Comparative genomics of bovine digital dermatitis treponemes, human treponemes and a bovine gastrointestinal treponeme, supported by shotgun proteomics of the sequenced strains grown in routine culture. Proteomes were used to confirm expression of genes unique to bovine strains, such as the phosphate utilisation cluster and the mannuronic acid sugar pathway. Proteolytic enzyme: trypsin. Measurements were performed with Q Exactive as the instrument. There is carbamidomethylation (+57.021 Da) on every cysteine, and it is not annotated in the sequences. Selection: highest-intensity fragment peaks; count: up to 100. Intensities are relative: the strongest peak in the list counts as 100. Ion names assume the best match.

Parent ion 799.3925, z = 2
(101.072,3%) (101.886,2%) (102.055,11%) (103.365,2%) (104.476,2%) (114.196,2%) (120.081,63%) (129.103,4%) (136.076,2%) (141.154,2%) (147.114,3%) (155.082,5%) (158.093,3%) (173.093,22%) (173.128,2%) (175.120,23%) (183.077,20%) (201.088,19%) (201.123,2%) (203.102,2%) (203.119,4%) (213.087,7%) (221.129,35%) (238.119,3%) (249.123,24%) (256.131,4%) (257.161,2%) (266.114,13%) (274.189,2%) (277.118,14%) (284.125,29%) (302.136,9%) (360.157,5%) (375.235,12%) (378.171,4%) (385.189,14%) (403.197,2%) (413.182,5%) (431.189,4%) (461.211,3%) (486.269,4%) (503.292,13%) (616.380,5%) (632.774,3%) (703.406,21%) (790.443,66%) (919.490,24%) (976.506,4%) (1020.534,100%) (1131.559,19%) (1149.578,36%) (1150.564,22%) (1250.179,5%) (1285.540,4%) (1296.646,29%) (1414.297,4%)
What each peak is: 175.12: y1, 274.19: y2, 375.24: y3, 503.29: y4, 616.38: y5, 703.41: y6, 790.44: y7, 919.49: y8, 1020.53: y9, 1149.58: y10, 1296.65: y11, 201.09: b2, 302.14: b3, 158.09: y1-NH3, 257.16: y2-NH3, 486.27: y4-NH3, 1131.56: y10-H2O, 183.08: b2-H2O, 284.13: b3-H2O, 431.19: b4-H2O, 102.06: a1, 173.09: a2, 173.13: internal-SL-CO, 201.12: internal-SL, 221.13: internal-TF-CO, 249.12: internal-TF, 277.12: internal-FE, 101.07: imm. Q, 120.08: imm. F
Likeliest peptide: EATFETESSLQTVR (0.99)
Elemental formula: C67H108N18O27; Monoisotopic mass: 1596.7631 Da; Precursor mass error: +4.6 ppm; Explained intensity: 83%; Backbone bonds with an ion: 12 of 13; From protein: Uncharacterized protein (FUT82_04485, A0A0B7GW31); Position in protein: 754-767; Neutral mass: 1596.770 Da